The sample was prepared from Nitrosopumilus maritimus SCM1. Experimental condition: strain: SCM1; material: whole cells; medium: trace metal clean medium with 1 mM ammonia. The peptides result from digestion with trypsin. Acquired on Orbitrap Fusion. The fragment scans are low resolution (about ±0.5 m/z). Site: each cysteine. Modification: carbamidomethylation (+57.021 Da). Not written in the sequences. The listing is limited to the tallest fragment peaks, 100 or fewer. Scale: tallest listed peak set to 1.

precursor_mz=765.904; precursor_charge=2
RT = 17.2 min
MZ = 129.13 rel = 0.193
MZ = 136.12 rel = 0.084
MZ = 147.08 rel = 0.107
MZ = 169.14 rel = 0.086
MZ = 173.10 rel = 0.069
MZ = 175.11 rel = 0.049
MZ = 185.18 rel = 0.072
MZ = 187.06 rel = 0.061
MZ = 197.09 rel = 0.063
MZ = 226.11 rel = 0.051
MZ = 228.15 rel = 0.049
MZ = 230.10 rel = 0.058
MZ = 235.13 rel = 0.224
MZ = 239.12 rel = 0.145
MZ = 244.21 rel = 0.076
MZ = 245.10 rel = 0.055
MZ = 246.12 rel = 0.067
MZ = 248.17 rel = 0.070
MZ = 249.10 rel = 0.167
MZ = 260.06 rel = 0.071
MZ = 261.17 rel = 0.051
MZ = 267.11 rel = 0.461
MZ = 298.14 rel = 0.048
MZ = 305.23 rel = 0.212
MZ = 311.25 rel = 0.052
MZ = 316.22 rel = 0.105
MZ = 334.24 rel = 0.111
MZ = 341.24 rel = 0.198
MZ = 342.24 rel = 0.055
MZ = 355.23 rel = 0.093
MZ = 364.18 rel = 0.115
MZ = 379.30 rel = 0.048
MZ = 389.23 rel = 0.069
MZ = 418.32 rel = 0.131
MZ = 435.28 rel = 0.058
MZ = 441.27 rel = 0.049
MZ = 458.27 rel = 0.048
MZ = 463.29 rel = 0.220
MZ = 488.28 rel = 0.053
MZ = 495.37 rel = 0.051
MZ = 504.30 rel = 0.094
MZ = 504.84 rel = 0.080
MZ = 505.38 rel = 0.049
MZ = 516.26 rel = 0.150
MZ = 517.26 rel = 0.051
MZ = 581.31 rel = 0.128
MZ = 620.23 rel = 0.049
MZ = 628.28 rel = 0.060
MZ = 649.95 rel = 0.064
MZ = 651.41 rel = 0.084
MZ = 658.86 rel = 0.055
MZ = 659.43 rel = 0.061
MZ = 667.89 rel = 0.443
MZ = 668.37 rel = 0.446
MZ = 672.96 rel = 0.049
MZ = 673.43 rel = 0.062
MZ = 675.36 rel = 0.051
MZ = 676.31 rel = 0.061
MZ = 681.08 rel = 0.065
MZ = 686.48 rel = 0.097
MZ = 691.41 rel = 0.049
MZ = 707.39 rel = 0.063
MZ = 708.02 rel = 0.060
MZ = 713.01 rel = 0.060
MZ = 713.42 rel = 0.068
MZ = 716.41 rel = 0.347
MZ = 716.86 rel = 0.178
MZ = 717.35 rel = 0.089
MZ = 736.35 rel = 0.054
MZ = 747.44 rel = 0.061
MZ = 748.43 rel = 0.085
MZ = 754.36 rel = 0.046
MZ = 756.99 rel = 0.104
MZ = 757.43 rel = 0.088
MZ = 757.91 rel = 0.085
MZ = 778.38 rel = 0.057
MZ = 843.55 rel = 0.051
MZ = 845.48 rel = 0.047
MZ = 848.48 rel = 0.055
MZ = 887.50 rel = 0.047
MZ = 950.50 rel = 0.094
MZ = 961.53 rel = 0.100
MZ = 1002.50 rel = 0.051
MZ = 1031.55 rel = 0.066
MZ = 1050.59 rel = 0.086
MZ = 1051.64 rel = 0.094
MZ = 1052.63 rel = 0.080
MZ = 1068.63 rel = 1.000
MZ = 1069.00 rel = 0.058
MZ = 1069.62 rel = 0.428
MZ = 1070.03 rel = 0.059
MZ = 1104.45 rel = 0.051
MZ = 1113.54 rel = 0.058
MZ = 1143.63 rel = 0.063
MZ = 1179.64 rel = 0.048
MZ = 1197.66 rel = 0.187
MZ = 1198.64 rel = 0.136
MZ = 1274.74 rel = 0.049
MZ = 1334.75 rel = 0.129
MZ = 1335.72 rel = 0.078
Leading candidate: VPHEPQYVYIGTK
Confidence in the match: 99%
Modifications: none
Elemental formula: C72H107N17O20
Theoretical neutral mass: 1529.7878 Da
Matched intensity: 41%
Taxon: Nitrosopumilus maritimus
Observed mass: 1529.793 Da
Peak labels: y1-H2O at 129.13, Y immonium at 136.12, y1 at 147.08, a2 at 169.14, b2 at 197.09, y2-H2O at 230.10, y2 at 248.17, y3 at 305.23, b3-H2O at 316.22, b3 at 334.24, y4 at 418.32, a4 at 435.28, b4 at 463.29, y5 at 581.31, y11^2+ at 667.89, y12^2+ at 716.41, parent-H2O^2+ at 756.99, y7 at 843.55, b8 at 950.50, y9-H2O at 1050.59, y9-NH3 at 1051.64, y9 at 1068.63, b9 at 1113.54, y10-H2O at 1179.64, y10 at 1197.66, y10 isotope at 1198.64, y11 at 1334.75, y11 isotope at 1335.72